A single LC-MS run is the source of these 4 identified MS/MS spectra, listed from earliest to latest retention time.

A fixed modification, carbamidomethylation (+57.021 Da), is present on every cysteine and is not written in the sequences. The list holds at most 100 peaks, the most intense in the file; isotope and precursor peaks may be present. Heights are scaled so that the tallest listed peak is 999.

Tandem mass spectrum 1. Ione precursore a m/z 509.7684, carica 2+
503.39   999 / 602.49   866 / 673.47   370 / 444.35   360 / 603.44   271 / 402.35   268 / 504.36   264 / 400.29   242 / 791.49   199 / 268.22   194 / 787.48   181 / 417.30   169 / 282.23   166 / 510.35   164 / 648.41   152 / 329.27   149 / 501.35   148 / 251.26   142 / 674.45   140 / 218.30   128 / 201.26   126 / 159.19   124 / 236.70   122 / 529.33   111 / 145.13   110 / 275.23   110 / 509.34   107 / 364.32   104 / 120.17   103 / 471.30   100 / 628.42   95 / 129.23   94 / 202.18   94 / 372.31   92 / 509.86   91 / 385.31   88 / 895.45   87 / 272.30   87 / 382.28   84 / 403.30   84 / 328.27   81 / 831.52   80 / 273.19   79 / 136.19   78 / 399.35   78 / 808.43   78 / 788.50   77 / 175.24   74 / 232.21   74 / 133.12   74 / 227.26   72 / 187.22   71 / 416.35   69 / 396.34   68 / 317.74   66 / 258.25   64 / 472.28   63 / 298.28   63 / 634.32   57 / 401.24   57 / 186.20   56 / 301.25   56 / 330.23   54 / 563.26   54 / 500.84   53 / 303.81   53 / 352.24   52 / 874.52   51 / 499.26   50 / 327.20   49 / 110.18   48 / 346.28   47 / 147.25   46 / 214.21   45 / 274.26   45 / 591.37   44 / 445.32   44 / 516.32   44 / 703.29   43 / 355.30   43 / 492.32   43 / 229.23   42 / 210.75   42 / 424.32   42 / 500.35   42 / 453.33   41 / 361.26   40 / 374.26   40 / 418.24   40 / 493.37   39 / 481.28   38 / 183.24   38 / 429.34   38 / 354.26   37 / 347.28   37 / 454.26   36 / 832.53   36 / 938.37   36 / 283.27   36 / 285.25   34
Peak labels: y1 +R = 175.24, y2 +V = 274.26, y4 +GA = 402.35, y5 +T = 503.39, y6 +V = 602.49, y7 +A = 673.47, y8 +N = 787.48, y9 +S = 874.52, b2 +SG = 145.13, b3 +S = 232.21, b4 +N = 346.28, b5 +A = 417.30, b6 +V = 516.32, b3-H2O = 214.21, b4-NH3 = 329.27, b5-H2O = 399.35, b5-NH3 = 400.29, b6-NH3 = 499.26, y3-NH3 or b4-H2O = 328.27, y4-NH3 or y8-H2O++ = 385.31, b5-NH3 isotope = 401.24, y4 isotope = 403.30, b5 isotope = 418.24, y5 isotope = 504.36, y6 isotope = 603.44, y8 isotope = 788.50
Possible peptides:
#1 SGSNAVTGAVR - firm
Modified residues: none | Formula: C40H71N15O16 | Calculated monoisotopic mass: 1017.5203 Da | Intensity explained: 45% | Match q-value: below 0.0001 | Order taken from the database: S1-G2, G8-A9

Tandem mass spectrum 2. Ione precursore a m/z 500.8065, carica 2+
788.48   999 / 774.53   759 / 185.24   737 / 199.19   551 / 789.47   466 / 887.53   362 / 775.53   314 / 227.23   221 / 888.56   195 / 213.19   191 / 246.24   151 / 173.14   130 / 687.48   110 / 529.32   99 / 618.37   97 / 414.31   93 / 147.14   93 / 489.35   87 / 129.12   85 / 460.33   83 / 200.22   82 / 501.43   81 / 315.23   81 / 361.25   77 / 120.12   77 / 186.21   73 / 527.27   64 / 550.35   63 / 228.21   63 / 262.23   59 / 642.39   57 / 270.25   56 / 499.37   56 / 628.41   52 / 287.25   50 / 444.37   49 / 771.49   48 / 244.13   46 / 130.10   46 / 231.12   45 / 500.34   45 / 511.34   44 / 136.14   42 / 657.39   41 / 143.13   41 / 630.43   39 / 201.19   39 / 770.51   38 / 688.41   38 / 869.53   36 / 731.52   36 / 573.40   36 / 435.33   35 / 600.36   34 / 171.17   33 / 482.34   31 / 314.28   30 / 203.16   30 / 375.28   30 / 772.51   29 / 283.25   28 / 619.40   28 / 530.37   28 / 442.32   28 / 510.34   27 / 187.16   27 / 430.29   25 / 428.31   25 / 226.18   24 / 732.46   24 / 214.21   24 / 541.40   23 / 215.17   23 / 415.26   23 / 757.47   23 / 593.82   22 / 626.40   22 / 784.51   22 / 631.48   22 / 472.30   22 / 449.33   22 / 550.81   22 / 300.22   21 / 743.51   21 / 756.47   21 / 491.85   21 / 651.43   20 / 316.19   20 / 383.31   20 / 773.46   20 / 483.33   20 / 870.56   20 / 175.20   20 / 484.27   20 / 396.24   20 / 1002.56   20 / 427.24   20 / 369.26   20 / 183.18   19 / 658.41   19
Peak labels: y1 +K = 147.14, y2 +V = 246.24, y3 +D = 361.25, y4 +V = 460.33, y5 +I = 573.40, y6 +G = 630.43, y7 +G = 687.48, y8 +S = 774.53, y9 +L = 887.53, b2 +IL = 227.23, b3 +S = 314.28, b5 +GG = 428.31, b6 +I = 541.40, y1-H2O = 129.12, y4-H2O = 442.32, y8-H2O = 756.47, y8-NH3 = 757.47, y9-H2O = 869.53, a2 = 199.19, y7 isotope = 688.41, y8 isotope = 775.53, y9 isotope = 888.56
Possible peptides:
#1 ILSGGIVDVK - firm
Modified residues: none | Formula: C45H81N11O14 | Calculated monoisotopic mass: 999.5964 Da | Intensity explained: 38% | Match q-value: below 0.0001 | Order taken from the database: none

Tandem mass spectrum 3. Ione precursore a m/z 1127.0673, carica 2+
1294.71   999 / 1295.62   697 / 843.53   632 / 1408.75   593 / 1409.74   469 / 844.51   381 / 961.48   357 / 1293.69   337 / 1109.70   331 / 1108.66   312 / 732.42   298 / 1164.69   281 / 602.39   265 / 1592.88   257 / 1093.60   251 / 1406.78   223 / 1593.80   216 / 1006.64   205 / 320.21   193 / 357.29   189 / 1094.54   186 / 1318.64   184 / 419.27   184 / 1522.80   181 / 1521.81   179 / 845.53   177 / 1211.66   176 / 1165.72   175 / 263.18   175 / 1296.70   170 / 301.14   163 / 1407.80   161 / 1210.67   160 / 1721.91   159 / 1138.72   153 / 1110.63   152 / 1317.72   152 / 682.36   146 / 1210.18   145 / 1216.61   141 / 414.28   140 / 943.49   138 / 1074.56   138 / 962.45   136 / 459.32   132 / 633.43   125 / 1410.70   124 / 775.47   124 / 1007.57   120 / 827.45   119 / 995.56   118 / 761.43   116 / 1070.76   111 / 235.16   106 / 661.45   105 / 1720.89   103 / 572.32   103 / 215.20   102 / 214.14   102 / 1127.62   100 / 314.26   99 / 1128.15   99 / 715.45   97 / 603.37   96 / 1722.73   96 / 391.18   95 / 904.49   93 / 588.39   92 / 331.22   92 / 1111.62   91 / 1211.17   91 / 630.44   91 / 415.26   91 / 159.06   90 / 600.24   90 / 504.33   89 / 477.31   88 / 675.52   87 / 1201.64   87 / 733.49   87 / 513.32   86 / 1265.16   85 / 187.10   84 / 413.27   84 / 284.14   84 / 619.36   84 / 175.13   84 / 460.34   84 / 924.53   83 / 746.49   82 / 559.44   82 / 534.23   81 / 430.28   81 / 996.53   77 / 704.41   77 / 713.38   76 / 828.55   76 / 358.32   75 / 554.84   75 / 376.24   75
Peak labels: y1 +R = 175.13, y3 +GV = 331.22, y4 +E = 460.34, y5 +V = 559.44, y6 +A = 630.44, y7 +M = 761.43, y8 +Y = 924.53, y9 +A = 995.56, y10 +D = 1110.63, y12 +PS = 1294.71, y13 +N = 1408.75, y14 +I = 1521.81, y15 +A = 1592.88, y16 +E = 1721.91, b3 +GYV = 320.21, b4 +V = 419.27, b6 +IE = 661.45, b7 +A = 732.42, b8 +I = 845.53, y3-NH3 = 314.26, y10-NH3 = 1093.60, b8-H2O = 827.45, a5 = 504.33, a6 = 633.43, a7 = 704.41, b7 isotope = 733.49, y9 isotope = 996.53, y10-NH3 isotope = 1094.54, y10 isotope = 1111.62, y12 isotope = 1295.62, y13 isotope = 1409.74, y14 isotope = 1522.80, y15 isotope = 1593.80, y16 isotope = 1722.73
Possible peptides:
#1 GYVVIEAINPSDAYMAVEGVR - firm
Modified residues: none | Formula: C100H157N25O32S | Calculated monoisotopic mass: 2252.1147 Da | Intensity explained: 42% | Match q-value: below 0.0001 | Order taken from the database: G1-V3, P10-S11, G19-V20

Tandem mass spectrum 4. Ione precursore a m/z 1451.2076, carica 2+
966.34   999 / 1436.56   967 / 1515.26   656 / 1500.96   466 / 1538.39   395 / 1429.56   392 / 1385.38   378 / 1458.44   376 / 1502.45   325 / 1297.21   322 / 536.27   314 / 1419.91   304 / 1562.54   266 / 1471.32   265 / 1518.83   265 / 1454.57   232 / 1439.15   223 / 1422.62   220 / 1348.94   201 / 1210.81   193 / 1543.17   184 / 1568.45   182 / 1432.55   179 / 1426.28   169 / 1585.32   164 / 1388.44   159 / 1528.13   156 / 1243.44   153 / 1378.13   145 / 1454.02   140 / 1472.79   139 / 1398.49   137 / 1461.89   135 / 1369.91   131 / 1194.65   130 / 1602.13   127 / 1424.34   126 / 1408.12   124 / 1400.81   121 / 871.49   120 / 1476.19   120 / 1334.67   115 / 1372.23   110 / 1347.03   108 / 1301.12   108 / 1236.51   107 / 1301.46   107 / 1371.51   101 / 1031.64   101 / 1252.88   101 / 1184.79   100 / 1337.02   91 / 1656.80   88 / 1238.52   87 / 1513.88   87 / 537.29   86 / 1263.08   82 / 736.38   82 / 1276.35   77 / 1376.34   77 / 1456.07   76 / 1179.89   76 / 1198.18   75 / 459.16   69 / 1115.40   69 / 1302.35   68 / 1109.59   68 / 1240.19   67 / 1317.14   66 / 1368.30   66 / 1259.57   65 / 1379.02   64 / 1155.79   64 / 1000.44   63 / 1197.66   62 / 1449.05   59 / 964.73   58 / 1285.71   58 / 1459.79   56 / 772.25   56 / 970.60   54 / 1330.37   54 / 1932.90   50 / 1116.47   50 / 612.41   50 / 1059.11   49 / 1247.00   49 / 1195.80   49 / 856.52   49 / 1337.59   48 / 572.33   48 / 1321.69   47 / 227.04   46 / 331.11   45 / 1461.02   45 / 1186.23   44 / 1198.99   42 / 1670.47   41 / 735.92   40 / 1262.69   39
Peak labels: y4 = 536.27, y6 +AE = 736.38, y8 +TY = 1000.44, y9 +D = 1115.40, y16++ = 966.34, y23++ = 1321.69, b3 +MQA = 331.11, b4 +Q = 459.16, b5 +L = 572.33, b7 +AE = 772.25, b8 +V = 871.49, b9 +V = 970.60, b13 = 1432.55, b15-NH3 = 1656.80, y4 isotope = 537.29, y9 isotope = 1116.47
Possible peptides:
#1 MQAQLAEVVSNFNQLIDTYAEPEYK - firm
Modified residues: none | Formula: C129H197N31O43S | Calculated monoisotopic mass: 2900.3902 Da | Intensity explained: 16% | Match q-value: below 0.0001 | Order taken from the database: M1-Q2, A6-E7, S10-N13, Q14-I16, T18-Y19, A20-E21, P22-K25

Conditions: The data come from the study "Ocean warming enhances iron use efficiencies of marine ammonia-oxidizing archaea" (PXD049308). Species: Nitrosopumilus maritimus SCM1. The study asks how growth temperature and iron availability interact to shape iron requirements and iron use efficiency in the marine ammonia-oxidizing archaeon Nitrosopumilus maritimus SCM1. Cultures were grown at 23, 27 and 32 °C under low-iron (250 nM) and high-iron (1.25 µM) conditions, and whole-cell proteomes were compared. Proteins were digested with trypsin. Instrument: Orbitrap Fusion. MS2 resolution: low (0.5 m/z tolerance).